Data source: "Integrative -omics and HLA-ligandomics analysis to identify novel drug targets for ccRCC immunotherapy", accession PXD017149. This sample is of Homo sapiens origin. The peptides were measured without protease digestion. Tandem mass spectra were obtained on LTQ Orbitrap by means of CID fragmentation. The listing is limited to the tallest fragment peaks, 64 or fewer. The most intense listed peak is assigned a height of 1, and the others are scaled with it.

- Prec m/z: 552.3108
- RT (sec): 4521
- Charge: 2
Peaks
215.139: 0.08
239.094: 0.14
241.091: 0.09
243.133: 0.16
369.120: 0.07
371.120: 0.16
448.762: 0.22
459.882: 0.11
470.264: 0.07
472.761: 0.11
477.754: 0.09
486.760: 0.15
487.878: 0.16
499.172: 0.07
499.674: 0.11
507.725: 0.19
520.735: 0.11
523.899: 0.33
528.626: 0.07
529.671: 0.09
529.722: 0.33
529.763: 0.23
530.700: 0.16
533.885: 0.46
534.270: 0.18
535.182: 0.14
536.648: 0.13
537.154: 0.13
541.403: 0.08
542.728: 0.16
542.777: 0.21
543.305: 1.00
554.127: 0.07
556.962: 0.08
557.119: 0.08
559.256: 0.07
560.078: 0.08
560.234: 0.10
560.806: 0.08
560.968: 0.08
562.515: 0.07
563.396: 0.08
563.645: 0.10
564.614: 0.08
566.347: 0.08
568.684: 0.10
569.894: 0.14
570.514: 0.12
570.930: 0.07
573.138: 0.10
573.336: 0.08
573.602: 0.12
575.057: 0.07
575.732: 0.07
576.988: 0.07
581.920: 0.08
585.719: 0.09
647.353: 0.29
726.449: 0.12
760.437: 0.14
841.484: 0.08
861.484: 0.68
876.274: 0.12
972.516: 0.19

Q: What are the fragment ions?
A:
215.139 → a2
243.133 → b2
477.754 → b8-H2O++
486.760 → b8++
534.270 → y4
543.305 → prec-H2O++
647.353 → y5
726.449 → b6
760.437 → y6
841.484 → b7
861.484 → y7
972.516 → b8

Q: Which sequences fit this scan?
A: IETLIRDML
Conf.: 98%

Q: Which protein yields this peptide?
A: COUP transcription factor 2 (NR2F2, P24468), residues 392 to 400; number of other genes with the same peptide: 2.